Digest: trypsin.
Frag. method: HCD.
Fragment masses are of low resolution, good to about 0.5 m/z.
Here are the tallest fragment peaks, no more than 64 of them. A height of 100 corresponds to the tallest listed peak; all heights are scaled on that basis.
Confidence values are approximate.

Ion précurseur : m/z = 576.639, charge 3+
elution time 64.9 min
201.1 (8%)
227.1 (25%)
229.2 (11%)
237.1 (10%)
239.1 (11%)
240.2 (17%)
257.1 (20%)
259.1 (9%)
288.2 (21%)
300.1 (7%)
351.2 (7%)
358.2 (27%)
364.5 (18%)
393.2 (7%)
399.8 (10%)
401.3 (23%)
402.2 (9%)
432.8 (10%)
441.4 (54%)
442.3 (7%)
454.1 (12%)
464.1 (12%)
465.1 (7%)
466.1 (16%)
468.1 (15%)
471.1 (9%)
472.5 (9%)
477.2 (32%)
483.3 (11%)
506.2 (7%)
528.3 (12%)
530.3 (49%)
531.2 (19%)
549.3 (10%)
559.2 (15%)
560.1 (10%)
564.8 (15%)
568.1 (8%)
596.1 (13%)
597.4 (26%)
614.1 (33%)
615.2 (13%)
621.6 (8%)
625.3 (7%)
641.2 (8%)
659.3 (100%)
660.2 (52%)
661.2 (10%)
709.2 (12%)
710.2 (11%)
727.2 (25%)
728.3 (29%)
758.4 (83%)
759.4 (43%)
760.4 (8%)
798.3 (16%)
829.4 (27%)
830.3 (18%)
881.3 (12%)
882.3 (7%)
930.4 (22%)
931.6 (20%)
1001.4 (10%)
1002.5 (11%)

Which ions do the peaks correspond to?
  288.2 y2
  401.3 y3
  201.1 y3^2+
  530.3 y4
  659.3 y5
  758.4 y6
  829.4 y7
  930.4 y8
  1001.4 y9
  257.1 b2
  614.1 b5
  727.2 b6
  798.3 b7
  399.8 b7^2+
  239.1 b2-H2O
  709.2 b6-H2O
  441.4 b8-H2O^2+
  466.1 b4-NH3 or y8^2+
  531.2 y4 M+1
  615.2 b5 M+1
  660.2 y5 M+1
  759.4 y6 M+1
  830.3 y7 M+1

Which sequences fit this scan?
* QQPEMIATAVEELLR, probability 0.99

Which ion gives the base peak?
The ion y5 accounts for m/z 659.3: the last 5 residues (EELLR), charge 1+.

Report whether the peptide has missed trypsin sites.
No, none.

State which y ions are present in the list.
y2, y3, y4, y5, y6, y7, y8 and y9.